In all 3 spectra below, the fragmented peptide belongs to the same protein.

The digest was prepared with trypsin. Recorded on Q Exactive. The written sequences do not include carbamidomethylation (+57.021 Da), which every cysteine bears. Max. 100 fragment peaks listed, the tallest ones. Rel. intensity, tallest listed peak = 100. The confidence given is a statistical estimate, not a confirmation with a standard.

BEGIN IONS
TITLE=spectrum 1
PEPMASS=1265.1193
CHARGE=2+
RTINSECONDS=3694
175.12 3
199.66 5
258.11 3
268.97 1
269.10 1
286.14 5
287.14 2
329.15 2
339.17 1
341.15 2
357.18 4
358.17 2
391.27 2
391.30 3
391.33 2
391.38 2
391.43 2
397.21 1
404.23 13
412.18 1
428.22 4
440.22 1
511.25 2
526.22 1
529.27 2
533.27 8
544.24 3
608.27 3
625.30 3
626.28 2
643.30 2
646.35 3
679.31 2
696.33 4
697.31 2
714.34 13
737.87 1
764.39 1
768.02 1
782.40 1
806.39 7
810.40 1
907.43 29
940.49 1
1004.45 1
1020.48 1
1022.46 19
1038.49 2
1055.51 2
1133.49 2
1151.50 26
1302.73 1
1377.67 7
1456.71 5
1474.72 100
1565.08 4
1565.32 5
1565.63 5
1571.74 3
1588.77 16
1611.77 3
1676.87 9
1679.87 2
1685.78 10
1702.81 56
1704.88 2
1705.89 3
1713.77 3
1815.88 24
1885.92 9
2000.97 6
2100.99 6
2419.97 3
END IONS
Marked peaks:
- y1, 175.12
- y4, 404.23
- y5, 533.27
- y6, 646.35
- y7, 806.39
- y8, 907.43
- y9, 1022.46
- y10, 1151.50
- y12, 1377.67
- y13, 1474.72
- y13++, 737.87
- y14, 1588.77
- y15, 1702.81
- y16, 1815.88
- y18, 2000.97
- b3, 286.14
- b4, 357.18
- b5, 428.22
- b6, 529.27
- b7, 643.30
- b8, 714.34
- b11, 1055.51
- y9-H2O, 1004.45
- y10-H2O, 1133.49
- y13-H2O, 1456.71
- y14-NH3, 1571.74
- y15-NH3, 1685.78
- b4-H2O, 339.17
- b6-H2O, 511.25
- b7-H2O, 625.30
- b7-NH3, 626.28
- b8-H2O, 696.33
- b8-NH3, 697.31
- b9-NH3, 810.40
- b11-NH3, 1038.49
- internal DAA, 258.11
- internal ATN, 287.14
- internal AATN, 358.17
Suggested sequence: AVDAATNAINNPLLEDTCIEGATR
Reliability: secure, 99%

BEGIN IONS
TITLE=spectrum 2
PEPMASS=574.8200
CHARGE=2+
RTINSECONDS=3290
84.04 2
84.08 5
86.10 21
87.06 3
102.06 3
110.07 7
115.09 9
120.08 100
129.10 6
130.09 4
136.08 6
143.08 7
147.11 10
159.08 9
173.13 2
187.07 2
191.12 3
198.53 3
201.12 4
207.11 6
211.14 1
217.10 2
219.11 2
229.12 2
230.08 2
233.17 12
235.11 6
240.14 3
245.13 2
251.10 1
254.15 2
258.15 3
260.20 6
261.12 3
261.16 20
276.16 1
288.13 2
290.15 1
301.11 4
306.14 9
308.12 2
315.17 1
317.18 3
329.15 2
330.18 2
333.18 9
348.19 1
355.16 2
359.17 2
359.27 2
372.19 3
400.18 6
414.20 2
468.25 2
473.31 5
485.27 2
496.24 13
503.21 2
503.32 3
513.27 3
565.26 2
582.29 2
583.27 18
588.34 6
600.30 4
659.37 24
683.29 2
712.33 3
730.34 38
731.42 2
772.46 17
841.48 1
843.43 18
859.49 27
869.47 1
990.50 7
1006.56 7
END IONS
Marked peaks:
- y1, 147.11
- y2, 260.20
- y3, 359.27
- y4, 473.31
- y5, 588.34
- y6, 659.37
- y7, 772.46
- y8, 859.49
- y9, 1006.56
- b2, 143.08
- b3, 290.15
- y1-H2O, 129.10
- y1-NH3, 130.09
- y8-H2O, 841.48
- b4-H2O, 359.17
- a2, 115.09
- internal SL-CO, 173.13
- internal AD, 187.07
- internal AF-CO, 191.12
- internal SL, 201.12
- internal FS-CO, 207.11
- internal FS-H2O, 217.10
- internal AF, 219.11
- internal DN, 230.08
- internal FS, 235.11
- internal ADN, 301.11
- internal DNV, 329.15
- internal FSL-H2O, 330.18
- internal FSL, 348.19
- internal ADNV, 400.18
- internal LADN, 414.20
- immonium K-NH3, 84.08
- immonium L/I, 86.10
- immonium N, 87.06
- immonium F, 120.08
Suggested sequence: AAFSLADNVLK
Reliability: secure, 99%
Looks chimeric with: SAFLFSYGEK, charge 2, m/z 574.79; its peaks: b2 159.08, y2 276.16, b3 306.14, y3 333.18, y4 496.24, y5 583.27, y6 730.34, y7 843.43, y8 990.50

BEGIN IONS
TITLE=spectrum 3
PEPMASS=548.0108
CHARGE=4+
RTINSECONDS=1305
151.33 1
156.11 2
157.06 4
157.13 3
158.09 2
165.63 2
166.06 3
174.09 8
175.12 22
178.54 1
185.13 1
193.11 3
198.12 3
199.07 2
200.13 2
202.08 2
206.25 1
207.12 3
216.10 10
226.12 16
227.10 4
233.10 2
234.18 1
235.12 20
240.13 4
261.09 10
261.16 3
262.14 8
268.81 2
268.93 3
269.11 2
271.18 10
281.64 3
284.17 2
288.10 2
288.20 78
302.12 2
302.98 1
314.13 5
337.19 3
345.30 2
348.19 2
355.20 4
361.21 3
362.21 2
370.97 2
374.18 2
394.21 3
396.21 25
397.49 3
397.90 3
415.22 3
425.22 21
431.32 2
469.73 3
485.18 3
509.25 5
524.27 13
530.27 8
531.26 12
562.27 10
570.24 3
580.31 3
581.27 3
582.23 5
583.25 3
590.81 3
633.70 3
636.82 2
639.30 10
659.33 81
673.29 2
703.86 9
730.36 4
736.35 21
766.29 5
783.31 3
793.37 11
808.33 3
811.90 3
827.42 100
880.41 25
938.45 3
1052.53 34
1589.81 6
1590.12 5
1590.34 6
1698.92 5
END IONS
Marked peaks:
- y1, 175.12
- y3, 425.22
- y4, 562.27
- y4++, 281.64
- y5, 659.33
- y6, 730.36
- y7, 827.42
- y9, 1052.53
- y10++, 590.81
- y10+++, 394.21
- y12++, 703.86
- y14++, 811.90
- b2, 202.08
- b7, 783.31
- y1-NH3, 158.09
- y8-NH3, 938.45
- y8-NH3++, 469.73
- b7-NH3, 766.29
- b12-NH3++, 673.29
- a2, 174.09
- internal PQ-CO, 198.12
- internal PH-CO, 207.12
- internal PQ, 226.12
- internal EP, 227.10
- internal PH, 235.12
- internal HM, 269.11
- internal PEK-H2O, 337.19
- internal PEK, 355.20
- internal HMSE, 485.18
- internal PEKPQ, 580.31
- internal PHMSE, 582.23
Suggested sequence: NSPHMSEPEKPQPAPHSYR
Reliability: secure, 99%

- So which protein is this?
  Cell division protein FtsZ (ftsZ, A0A0B7GQU0, Treponema phagedenis).

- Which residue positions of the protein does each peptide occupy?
  AAFSLADNVLK (186-196), AVDAATNAINNPLLEDTCIEGATR (242-265), NSPHMSEPEKPQPAPHSYR (376-394).

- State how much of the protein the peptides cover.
  54/418 residues (13%).